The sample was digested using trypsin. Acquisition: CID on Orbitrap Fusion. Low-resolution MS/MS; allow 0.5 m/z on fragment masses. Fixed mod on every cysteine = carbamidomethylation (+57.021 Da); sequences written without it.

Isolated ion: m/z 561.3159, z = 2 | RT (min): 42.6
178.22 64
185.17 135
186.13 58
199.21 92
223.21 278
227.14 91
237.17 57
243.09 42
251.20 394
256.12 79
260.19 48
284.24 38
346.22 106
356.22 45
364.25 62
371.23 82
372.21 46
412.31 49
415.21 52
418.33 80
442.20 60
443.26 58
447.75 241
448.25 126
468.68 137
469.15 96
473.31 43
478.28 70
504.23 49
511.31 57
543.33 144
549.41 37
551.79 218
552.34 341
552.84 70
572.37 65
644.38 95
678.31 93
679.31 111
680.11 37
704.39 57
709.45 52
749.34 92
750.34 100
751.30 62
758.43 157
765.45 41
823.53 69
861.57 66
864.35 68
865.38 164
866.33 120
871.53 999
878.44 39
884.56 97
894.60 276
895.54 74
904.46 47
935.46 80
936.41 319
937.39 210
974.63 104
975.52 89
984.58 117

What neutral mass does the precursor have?
Neutral mass = 2 × (m/z − 1.00728) = 1120.617 Da.

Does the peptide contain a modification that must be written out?
None.

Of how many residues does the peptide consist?
10 residues.

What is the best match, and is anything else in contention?
HIINPESIAK (confidence 99%)

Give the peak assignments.
223.21 -> a2, 251.20 -> b2, 346.22 -> b3-H2O, 364.25 -> b3, 418.33 -> y4, 478.28 -> b4, 552.34 -> parent-H2O++, 644.38 -> y6, 704.39 -> b6, 758.43 -> y7, 871.53 -> y8, 904.46 -> b8, 984.58 -> y9

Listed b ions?
b2, b3, b4, b6 and b8.

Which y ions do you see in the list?
y4, y6, y7, y8 and y9.